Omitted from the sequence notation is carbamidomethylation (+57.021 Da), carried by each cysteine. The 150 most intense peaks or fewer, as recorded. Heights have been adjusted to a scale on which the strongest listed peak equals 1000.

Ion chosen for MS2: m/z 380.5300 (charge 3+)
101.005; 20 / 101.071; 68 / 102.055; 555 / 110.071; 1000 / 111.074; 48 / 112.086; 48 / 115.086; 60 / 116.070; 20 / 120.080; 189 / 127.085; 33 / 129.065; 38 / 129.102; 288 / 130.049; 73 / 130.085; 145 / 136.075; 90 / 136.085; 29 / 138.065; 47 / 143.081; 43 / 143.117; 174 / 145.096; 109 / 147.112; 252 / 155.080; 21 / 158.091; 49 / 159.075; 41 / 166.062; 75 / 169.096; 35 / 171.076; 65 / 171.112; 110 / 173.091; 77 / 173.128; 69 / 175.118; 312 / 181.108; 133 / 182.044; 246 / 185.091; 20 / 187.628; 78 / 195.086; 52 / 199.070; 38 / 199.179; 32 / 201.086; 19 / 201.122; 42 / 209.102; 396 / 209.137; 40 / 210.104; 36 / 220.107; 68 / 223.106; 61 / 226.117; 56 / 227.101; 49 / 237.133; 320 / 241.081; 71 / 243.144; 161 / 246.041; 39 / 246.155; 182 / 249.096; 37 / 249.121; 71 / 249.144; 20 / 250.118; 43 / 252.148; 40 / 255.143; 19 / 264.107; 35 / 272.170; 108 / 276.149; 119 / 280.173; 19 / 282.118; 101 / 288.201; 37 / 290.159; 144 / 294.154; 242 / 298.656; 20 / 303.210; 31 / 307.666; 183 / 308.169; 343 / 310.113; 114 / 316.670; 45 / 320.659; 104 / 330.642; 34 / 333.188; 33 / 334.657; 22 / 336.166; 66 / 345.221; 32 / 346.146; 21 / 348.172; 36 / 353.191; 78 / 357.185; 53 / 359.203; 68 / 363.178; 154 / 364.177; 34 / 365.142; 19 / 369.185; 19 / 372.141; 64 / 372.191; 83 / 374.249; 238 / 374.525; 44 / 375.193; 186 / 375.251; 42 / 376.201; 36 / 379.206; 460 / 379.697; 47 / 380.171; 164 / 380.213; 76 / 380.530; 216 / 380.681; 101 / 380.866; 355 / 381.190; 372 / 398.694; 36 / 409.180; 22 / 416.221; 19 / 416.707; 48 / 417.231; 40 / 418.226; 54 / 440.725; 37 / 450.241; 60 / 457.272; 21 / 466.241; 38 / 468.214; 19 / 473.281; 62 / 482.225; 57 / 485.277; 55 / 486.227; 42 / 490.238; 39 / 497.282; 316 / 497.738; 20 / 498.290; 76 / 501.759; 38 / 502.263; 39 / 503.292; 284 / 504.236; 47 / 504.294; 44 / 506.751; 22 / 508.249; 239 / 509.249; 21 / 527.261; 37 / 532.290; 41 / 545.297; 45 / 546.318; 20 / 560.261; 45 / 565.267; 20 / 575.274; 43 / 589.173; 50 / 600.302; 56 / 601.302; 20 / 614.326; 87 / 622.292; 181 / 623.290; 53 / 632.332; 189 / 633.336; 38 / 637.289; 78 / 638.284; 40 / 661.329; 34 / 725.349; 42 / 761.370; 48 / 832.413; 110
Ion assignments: 147.112 [y1], 303.210 [y2], 374.249 [y3], 187.628 [y3++], 503.292 [y4], 252.148 [y4++], 632.332 [y5], 316.670 [y5++], 761.370 [y6], 832.413 [y7], 416.707 [y7++], 466.241 [y8++], 501.759 [y9++], 209.102 [b2], 308.169 [b3], 508.249 [b5], 637.289 [b6], 129.102 [y1-H2O], 130.085 [y1-NH3], 485.277 [y4-H2O], 243.144 [y4-H2O++], 614.326 [y5-H2O], 307.666 [y5-H2O++], 290.159 [b3-H2O], 490.238 [b5-H2O], 181.108 [a2], 280.173 [a3], 374.525 [p-H2O+++], 380.530 [p+++], 357.185 [internal EAR], 486.227 [internal EEAR], 102.055 [imm E], 110.071 [imm H], 112.086 [imm R-NH3], 111.074 [imm H 13C], 210.104 [b2 13C], 375.251 [y3 13C], 502.263 [y9++ 13C], 504.294 [y4 13C], 509.249 [b5 13C], 633.336 [y5 13C]
Proposed peptides:
  HAVAEEEARK - confident, 99%
Chemical formula: C47H78N16O17
Theoretical neutral mass: 1138.5731 Da
Precursor mass error: -4.3 ppm
Protein: MICOS complex subunit MIC60 (IMMT, Q16891)
Location: 556-565
Protein's organism: Homo sapiens
Order taken from the database: none

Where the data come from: Material from Homo sapiens was analysed. Sample details: material: colorectal tissue, microdissected cells (FFPE); clinical group: adenoma. MS/MS fragmentation: HCD.